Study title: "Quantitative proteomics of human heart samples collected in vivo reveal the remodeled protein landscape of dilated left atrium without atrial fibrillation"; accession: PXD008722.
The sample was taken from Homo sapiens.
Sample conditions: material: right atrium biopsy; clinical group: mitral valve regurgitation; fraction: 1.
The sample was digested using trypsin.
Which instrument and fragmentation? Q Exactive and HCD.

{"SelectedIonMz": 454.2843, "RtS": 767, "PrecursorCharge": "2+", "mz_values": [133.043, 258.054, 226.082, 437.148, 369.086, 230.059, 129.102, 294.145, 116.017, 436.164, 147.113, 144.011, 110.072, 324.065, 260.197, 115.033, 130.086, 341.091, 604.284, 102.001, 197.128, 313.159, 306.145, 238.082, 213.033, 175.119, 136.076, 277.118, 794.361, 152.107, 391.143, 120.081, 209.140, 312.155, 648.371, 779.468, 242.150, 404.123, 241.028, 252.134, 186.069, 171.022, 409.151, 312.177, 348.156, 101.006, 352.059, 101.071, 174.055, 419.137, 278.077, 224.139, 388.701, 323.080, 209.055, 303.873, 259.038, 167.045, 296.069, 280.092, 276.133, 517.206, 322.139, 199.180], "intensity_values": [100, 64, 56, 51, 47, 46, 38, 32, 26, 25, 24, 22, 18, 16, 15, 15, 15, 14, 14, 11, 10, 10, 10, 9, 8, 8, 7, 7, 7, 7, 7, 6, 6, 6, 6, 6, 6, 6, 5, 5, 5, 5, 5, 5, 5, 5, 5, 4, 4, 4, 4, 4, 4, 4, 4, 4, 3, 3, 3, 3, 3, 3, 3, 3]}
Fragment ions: {"y1": 147.11, "y2": 260.20, "y6": 779.47, "b5": 648.37, "y1-H2O": 129.10, "y1-NH3": 130.09, "imm Y": 136.08}
Potential peptides: {"KYKLDIK": "80%"}